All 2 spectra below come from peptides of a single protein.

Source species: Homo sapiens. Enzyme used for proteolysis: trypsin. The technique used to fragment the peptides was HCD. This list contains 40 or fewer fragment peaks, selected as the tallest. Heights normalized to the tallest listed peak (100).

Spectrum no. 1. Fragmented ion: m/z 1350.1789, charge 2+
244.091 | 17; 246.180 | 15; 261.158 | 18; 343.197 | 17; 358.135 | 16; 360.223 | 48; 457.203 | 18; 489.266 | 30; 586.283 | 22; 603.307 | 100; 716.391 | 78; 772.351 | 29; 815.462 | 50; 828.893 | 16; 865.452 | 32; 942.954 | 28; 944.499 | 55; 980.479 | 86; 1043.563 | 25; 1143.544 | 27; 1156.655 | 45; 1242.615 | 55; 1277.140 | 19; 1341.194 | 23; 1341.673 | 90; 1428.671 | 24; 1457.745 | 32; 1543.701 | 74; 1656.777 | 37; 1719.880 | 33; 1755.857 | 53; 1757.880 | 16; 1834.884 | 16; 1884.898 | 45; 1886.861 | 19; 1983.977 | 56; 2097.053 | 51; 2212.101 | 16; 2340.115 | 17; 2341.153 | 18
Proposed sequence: LFIYGRDDYVGEDIVEVINENVK
Match probability: 0.99
Ions assigned: int(NE) (244.09); y2+ (246.18); b2+ (261.16); y3-NH3+ (343.20); int(NEN) (358.14); y3+ (360.22); int(NENV) (457.20); y4+ (489.27); y5-NH3+ (586.28); y5+ (603.31); y6+ (716.39); b13++ (772.35); y7+ (815.46); b14++ (828.89); b7+ (865.45); b16++ (942.95); y8+ (944.50); b8+ (980.48); y9+ (1043.56); b9+ (1143.54); y10+ (1156.66); b10+ (1242.62); b22++ (1277.14); parent-H2O++ (1341.19); parent-NH3++ (1341.67); b12+ (1428.67); y13+ (1457.75); b13+ (1543.70); b14+ (1656.78); y15+ (1719.88); b15+ (1755.86); y16+ (1834.88); b16+ (1884.90); b17+ (1983.98); b18+ (2097.05); b20+ (2340.12)

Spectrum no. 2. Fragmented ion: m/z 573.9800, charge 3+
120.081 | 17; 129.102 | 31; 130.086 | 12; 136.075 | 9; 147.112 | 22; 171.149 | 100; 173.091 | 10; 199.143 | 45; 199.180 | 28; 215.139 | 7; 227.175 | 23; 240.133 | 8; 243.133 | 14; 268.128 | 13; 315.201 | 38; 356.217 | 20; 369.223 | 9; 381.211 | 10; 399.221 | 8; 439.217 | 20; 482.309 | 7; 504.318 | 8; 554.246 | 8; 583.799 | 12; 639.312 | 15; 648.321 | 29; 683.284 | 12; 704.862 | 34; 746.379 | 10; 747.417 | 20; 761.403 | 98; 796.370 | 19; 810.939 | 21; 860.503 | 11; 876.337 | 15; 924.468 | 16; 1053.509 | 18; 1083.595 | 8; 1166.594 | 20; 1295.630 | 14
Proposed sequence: VVLLELEKIQ[Deamidated]DYEK
Match probability: 0.90
Ions assigned: y1-H2O+ (129.10); y1-NH3+ (130.09); immonium Y (136.08); y1+ (147.11); a2+ (171.15); b2+ (199.14); int(LL-CO) (199.18); int(LE-CO) (215.14); int(LL) (227.18); int(LE) (243.13); int(LLE) (356.22); y3+ (439.22); y4+ (554.25); y9++ (583.80); y10-H2O++ (639.31); y10++ (648.32); y5+ (683.28); y11++ (704.86); y12++ (761.40); y6+ (796.37); y13++ (810.94); y7+ (924.47); y8+ (1053.51); y9+ (1166.59); y10+ (1295.63)

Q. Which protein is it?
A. Interleukin-1 receptor type 1 (IL1R1, P14778).

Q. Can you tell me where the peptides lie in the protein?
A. LFIYGRDDYVGEDIVEVINENVK (423-445), VVLLELEKIQDYEK (485-498).

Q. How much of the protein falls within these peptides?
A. Residues covered: 37; residues in the protein: 569; coverage: 7%.